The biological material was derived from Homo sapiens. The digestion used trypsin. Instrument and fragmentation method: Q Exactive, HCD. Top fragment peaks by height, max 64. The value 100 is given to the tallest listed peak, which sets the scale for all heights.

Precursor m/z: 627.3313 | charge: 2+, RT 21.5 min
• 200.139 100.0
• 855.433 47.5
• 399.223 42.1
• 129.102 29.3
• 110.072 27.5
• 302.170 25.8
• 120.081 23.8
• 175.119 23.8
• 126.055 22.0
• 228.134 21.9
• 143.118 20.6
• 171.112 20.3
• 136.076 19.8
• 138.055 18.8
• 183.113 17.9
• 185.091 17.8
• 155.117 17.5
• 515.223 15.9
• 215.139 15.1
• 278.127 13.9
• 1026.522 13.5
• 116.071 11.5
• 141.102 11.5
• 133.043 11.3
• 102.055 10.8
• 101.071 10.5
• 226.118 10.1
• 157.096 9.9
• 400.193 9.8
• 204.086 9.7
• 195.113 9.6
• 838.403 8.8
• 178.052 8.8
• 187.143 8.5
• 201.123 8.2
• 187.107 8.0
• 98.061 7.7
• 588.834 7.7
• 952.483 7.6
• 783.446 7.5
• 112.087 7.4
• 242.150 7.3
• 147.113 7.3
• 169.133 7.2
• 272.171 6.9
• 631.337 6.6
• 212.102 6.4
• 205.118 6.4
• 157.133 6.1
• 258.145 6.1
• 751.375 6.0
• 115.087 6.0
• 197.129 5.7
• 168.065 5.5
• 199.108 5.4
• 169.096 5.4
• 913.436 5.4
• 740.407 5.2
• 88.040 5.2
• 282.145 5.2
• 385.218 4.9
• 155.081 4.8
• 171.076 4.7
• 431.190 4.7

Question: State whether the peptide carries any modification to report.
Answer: Modifications to report: none.

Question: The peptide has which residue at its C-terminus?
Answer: V, that is, valine.

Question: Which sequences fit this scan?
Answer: {"NILDRQDPPSV": 0.99}

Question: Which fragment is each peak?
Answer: D immonium = 88.040; Q immonium = 101.071; R-NH3 immonium = 112.087; y2-H2O = 187.107; a2 = 200.139; y2 = 205.118; b2 = 228.134; int. PPS = 282.145; y3 = 302.170; int. LDR = 385.218; y4 = 399.223; int. DRQ = 400.193; int. DRQD = 515.223; b6 = 740.407; b7-NH3 = 838.403; b7 = 855.433; y8 = 913.436; b8 = 952.483; y9 = 1026.522

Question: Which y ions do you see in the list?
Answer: y2, y3, y4, y8 and y9.

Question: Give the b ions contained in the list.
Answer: b2, b6, b7 and b8.